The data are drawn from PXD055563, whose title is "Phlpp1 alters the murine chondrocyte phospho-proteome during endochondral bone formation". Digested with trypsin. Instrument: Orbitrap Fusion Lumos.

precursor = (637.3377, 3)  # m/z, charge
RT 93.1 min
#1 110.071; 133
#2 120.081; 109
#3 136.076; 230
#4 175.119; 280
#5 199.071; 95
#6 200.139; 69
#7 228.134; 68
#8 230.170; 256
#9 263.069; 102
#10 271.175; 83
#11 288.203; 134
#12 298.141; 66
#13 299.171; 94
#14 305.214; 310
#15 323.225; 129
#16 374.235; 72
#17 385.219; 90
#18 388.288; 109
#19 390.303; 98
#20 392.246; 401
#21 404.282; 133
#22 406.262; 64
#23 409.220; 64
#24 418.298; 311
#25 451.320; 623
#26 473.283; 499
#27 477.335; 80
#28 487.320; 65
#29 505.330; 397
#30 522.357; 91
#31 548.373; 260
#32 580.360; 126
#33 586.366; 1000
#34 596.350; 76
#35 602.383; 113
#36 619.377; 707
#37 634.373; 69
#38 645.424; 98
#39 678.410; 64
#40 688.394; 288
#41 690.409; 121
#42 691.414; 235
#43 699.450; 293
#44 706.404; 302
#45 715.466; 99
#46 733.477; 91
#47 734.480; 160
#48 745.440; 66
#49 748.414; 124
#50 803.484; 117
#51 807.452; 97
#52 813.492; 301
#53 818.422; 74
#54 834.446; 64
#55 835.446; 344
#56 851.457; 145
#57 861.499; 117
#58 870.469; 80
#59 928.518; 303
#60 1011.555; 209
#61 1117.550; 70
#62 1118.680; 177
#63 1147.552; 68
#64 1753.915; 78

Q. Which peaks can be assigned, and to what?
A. 175.12 [y1] | 288.20 [y2] | 473.28 [y4] | 586.37 [y5] | 699.45 [y6] | 813.49 [y7] | 928.52 [y8] | 392.25 [b1] | 505.33 [b2] | 619.38 [b3] | 706.40 [b4] | 835.45 [b5] | 271.18 [y2-NH3] | 385.22 [y3-NH3] | 1011.56 [y9-CH4SO] | 487.32 [b2-H2O] | 688.39 [b4-H2O] | 818.42 [b5-NH3] | 1147.55 [b8-CH4SO] | 477.34 [a2] | 678.41 [a4] | 807.45 [a5] | 200.14 [internal LN-CO] | 228.13 [internal LN] | 263.07 [internal M[+15.9949]D] | 299.17 [internal LAN] | 305.21 [cleaved tag]

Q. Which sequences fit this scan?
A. {"[+304.2071]-SLNSEM[+15.9949]DNILANLR": "near certain, 99%"}

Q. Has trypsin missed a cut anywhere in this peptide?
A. No, none.

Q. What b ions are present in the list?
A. b1, b2, b3, b4 and b5.

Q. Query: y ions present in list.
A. y1, y2, y4, y5, y6, y7 and y8.

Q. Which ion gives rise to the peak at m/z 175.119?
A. The identity of the m/z 175.119 peak is y1: the last residue (R), charge 1+.